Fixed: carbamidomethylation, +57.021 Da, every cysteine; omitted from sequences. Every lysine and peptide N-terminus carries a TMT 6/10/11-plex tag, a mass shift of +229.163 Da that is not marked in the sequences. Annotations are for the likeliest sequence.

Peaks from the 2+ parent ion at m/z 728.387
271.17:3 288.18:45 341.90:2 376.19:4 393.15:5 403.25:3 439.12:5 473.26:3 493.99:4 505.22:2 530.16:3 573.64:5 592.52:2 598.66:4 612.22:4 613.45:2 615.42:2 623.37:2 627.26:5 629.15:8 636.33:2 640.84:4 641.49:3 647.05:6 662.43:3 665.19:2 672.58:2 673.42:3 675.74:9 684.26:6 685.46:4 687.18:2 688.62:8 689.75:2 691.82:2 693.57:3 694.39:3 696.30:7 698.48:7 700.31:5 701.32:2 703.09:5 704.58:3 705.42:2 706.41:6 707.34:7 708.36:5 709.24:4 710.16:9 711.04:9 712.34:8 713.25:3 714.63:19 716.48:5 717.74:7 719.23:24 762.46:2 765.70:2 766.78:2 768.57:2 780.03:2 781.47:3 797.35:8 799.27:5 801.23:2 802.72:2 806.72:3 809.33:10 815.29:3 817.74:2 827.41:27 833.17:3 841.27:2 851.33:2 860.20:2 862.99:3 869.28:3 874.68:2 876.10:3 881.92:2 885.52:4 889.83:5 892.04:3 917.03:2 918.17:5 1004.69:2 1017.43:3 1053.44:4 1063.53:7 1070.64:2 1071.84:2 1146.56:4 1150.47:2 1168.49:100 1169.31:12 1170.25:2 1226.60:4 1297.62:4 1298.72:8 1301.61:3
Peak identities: 288.18: y2 | 403.25: y3 | 629.15: y5 | 815.29: y7 | 1063.53: y9 | 393.15: b1 | 827.41: b5 | 1053.44: b7 | 1168.49: b8 | 271.17: y2-NH3 | 612.22: y5-NH3 | 797.35: y7-H2O | 623.37: b3-H2O | 809.33: b5-H2O | 1150.47: b8-H2O | 700.31: a4 | 719.23: precursor-H2O^2 | 1169.31: b8 isotope
Possible sequences:
#1 YTFSVPEDIR 99%
Mods: only the fixed ones
Elemental formula: C64[13C]4H103N14[15N]O20
Calculated mass: 1454.7608 Da
Matched intensity: 46%
Cleavages seen: 5 of 9
Neutral mass: 1454.759 Da

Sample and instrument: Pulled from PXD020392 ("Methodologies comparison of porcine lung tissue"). Species of origin: Sus scrofa domesticus. The sample: material: lung tissue; tmt mix: control and hydrogen sulfide inhalation lung samples; fraction: fraction 4. The proteins were cleaved with trypsin. Instrument: Orbitrap Fusion Lumos; fragmentation: CID. MS2 resolution: low (0.5 m/z tolerance).